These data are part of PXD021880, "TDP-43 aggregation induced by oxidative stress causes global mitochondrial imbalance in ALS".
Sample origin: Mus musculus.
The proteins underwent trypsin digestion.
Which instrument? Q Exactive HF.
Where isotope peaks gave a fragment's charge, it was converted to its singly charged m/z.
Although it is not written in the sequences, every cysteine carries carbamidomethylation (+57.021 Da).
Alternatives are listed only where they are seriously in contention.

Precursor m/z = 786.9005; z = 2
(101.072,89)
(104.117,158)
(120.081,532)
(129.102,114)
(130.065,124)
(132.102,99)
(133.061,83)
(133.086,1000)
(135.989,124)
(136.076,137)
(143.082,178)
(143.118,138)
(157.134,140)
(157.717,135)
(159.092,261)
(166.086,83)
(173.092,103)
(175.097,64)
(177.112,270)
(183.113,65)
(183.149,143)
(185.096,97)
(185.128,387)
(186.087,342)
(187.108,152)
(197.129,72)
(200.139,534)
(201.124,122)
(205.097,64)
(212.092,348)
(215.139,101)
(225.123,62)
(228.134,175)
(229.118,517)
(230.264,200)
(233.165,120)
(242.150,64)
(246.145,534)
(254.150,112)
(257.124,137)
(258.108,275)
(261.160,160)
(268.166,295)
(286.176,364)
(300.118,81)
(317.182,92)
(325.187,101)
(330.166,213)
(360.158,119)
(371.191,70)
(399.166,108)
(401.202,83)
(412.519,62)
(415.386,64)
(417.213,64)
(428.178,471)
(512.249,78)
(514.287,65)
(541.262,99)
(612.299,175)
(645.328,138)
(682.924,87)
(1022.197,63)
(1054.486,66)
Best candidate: IATLDMPSDQIAANL - high
Molecular formula: C67H113N17O24S; Monoisotopic mass: 1571.7865 Da; Explained intensity: 38%; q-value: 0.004; Protein: Large ribosomal subunit protein uL1m (Mrpl1, Q99N96); Taxon: Mus musculus; Specificity: one end was not made by the enzyme
Ion assignments: 132.102 = y1; 246.145 = y2; 317.182 = y3; 185.128 = b2; 286.176 = b3; 514.287 = b5; 645.328 = b6; 228.134 = y2-18; 229.118 = y2-17; 371.191 = y4-17; 268.166 = b3-18; 1054.486 = b10-18; 157.134 = a2; 257.124 = int AAN; 300.118 = int PSD; 330.166 = int TLD; 360.158 = int LDM; 401.202 = int ATLD; 428.178 = int PSDQ; 541.262 = int PSDQI; 612.299 = int PSDQIA; 101.072 = immonium Q